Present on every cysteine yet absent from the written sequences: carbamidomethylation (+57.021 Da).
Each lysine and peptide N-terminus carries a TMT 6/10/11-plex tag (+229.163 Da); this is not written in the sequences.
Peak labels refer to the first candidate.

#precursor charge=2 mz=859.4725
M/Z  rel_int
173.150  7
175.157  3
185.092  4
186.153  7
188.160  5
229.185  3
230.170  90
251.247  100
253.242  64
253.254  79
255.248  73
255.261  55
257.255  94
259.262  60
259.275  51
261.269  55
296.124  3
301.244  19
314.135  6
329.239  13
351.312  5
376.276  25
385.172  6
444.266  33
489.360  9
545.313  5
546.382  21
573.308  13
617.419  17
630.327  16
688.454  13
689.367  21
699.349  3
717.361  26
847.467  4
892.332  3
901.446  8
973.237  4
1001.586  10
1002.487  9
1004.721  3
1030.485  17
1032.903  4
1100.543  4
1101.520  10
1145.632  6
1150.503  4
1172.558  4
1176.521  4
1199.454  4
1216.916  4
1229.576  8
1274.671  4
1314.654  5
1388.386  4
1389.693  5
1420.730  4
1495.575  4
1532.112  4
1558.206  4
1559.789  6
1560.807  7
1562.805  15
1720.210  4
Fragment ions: y1 +K 376.276; y2 +L 489.360; y3 +G 546.382; y4 +A 617.419; y5 +A 688.454; y8 +PSE 1001.586; y10 +GS 1145.632; y11 +E 1274.671; y12 +D 1389.693; b1 +V 329.239; b2 +D 444.266; b3 +E 573.308; b4 +G 630.327; b5 +S 717.361; b7 +PS 901.446; b8 +E 1030.485; b9 +A 1101.520; b10 +A 1172.558; b11 +G 1229.576; b5-18 699.349; a1 301.244; a3 545.313; a5 689.367; a8 1002.487; int(PSE-18) 296.124; int(PSE) 314.135; int(PSEA) 385.172; whole tag 230.170
Putative IDs:
#1 VDEGSPSEAAGLK: 99%
Modified residues: only the fixed ones; Elemental formula: C68[13C]8H126N16[15N]2O26; Precursor mass error: +0.3 ppm; Share of listed intensity explained: 36%; Bond coverage: 11 of 12; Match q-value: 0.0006; From protein: Na(+)/H(+) exchange regulatory cofactor NHE-RF1 (MGAL_10B090183, A0A8B6EU84); Observed mass: 1716.930 Da; Residues the ladder does not order: P6-S7

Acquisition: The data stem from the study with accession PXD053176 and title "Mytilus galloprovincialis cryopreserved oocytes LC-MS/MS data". The sample was obtained from Mytilus galloprovincialis. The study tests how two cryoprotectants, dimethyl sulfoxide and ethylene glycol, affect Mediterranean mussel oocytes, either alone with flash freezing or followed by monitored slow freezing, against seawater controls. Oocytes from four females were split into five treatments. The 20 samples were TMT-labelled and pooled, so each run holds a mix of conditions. The sample: material: oocytes; multiplexed conditions: seawater control, DMSO 1.5 M, ethylene glycol 1.5 M, each cryoprotectant with flash freezing or monitored slow freezing; fraction: 2. Peptides were produced with trypsin as the protease. The instrument in this experiment was LTQ Orbitrap Elite.